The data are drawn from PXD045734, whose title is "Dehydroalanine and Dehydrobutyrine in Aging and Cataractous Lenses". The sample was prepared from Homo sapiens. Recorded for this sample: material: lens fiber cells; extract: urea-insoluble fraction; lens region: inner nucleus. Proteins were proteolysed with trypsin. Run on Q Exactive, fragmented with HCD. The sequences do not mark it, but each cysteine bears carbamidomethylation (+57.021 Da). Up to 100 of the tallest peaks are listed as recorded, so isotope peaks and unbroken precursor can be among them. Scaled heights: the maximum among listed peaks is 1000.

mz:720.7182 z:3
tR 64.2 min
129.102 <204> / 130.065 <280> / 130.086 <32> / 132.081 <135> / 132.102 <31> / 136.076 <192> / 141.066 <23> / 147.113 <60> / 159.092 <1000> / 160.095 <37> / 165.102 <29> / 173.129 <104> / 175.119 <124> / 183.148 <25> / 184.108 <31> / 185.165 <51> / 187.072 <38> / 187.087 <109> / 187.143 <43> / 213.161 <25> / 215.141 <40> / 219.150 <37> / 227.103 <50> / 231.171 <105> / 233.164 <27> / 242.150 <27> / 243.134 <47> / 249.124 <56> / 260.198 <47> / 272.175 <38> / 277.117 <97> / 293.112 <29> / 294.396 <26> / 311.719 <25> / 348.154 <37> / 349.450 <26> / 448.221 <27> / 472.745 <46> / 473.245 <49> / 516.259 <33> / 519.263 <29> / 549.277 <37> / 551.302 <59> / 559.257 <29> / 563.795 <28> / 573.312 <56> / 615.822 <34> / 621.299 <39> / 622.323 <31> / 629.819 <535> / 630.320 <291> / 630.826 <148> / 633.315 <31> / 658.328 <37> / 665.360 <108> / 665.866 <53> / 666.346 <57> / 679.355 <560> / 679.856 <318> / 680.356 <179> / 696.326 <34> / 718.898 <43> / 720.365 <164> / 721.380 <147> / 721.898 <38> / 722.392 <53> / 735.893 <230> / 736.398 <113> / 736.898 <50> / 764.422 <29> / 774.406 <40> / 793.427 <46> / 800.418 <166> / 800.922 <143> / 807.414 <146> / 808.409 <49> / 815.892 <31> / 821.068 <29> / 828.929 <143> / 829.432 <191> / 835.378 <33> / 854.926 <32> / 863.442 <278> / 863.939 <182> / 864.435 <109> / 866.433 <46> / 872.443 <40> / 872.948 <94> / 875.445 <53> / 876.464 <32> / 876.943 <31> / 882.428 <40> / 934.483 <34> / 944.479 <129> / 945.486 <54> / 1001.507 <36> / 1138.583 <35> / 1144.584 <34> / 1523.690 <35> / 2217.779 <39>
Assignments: immonium W 159.092, b11++ 679.355, b10++ 629.819, b11++ 13C 679.856, b10++ 13C 630.320, b15-H2O++ 863.442, b12++ 735.893, b14++ 13C 829.432, b15-H2O++ 13C 863.939, b11++ 13C2 680.356, b13++ 800.418, b10++ 13C2 630.826, b6+ 807.414, b13++ 13C 800.922, b14++ 828.929, b7+ 944.479, b12++ 13C 736.398, b15-H2O++ 13C2 864.435, y2+ 231.171, b7+ 13C 945.486, b12++ 13C2 736.898, b7++ 13C 473.245, int. EI 243.134, b7++ 472.745, b15++ 872.443, int. EI-CO 215.141, int. EG 187.072, immonium W 13C 160.095, b9+ 1144.584, b8++ 516.259, y1+ 132.102, b9-H2O++ 563.795, y2-H2O+ 213.161
Best hit: FRFNEIHSLNVLEGSWVL [99%]
Formula: C101H150N26O27
Calculated mass: 2159.1164 Da
Precursor mass error: +7.6 ppm
Intensity explained: 59%
Bonds covered: 12 of 17
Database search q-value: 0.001
Source protein: Gamma-crystallin D (CRYGD, P07320)
Residues: 116-133
Organism: Homo sapiens